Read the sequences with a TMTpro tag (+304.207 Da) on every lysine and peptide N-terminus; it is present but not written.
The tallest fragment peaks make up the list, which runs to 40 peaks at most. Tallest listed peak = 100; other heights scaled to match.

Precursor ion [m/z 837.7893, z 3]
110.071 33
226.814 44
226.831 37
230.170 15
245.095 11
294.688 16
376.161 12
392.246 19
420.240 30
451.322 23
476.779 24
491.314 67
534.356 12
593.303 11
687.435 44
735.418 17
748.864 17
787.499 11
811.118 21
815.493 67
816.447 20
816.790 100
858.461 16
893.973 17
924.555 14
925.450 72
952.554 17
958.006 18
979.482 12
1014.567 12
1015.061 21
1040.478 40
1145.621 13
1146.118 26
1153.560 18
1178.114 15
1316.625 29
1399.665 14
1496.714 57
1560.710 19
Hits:
#1 DVRPPAELISSMNAQM(+15.99)K (45%)
#2 DVRPPAELISSM(+15.99)NAQMK (15%)
Assigned peaks for the first candidate:
110.071 33 none
226.814 44 none
226.831 37 none
230.170 15 none
245.095 11 none
294.688 16 none
376.161 12 none
392.246 19 a1
420.240 30 b1
451.322 23 y1
476.779 24 none
491.314 67 a2
534.356 12 y2-CH4SO
593.303 11 none
687.435 44 none
735.418 17 b11++
748.864 17 none
787.499 11 none
811.118 21 none
815.493 67 none
816.447 20 none
816.790 100 none
858.461 16 none
893.973 17 none
924.555 14 none
925.450 72 none
952.554 17 none
958.006 18 none
979.482 12 none
1014.567 12 none
1015.061 21 none
1040.478 40 none
1145.621 13 none
1146.118 26 none
1153.560 18 none
1178.114 15 none
1316.625 29 none
1399.665 14 none
1496.714 57 none
1560.710 19 none

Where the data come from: Proteolysis: trypsin. Instrument of acquisition: Orbitrap Fusion Lumos.